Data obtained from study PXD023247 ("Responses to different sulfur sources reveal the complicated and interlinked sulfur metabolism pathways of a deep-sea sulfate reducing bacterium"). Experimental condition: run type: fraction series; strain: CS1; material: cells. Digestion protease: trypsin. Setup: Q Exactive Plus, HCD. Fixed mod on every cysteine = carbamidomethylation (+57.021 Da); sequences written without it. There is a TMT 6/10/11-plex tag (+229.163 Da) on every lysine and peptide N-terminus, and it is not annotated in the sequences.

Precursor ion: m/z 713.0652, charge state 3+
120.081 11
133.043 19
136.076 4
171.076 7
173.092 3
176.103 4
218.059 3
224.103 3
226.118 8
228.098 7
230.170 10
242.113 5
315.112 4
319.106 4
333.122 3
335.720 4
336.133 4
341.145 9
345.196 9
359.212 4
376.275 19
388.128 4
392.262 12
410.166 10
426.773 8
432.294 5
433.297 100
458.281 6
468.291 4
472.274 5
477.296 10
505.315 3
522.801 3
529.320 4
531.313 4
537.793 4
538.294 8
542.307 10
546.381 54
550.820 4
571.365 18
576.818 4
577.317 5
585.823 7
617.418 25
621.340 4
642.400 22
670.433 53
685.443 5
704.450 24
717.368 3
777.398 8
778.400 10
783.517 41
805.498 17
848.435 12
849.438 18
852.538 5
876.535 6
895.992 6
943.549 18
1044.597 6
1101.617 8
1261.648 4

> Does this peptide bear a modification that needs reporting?
No, none to report.

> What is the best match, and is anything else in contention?
DILVLCTGCATSALGK
Reliability: firm
Alternative assignments: none

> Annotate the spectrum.
imm. C(cam) 133.043, internal-AT 173.092, internal-GC 218.059, tag ion 230.170, internal-CAT-H2O 315.112, internal-CTG 319.106, internal-CAT 333.122, b(1) 345.196, y(1) 376.275, y(2) 433.297, b(2) 458.281, y(9)-H2O++ 538.294, y(3) 546.381, b(3) 571.365, y(4) 617.418, b(4) 670.433, y(5) 704.450, b(5) 783.517, y(6) 805.498, y(7) 876.535, b(6) 943.549, b(7) 1044.597, b(8) 1101.617, b(9) 1261.648

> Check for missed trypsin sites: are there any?
No missed cleavages.

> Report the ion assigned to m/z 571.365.
m/z 571.365 represents b(3), namely the first 3 residues (DIL), charge 1+.

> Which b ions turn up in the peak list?
b1, b2, b3, b4, b5, b6, b7, b8 and b9.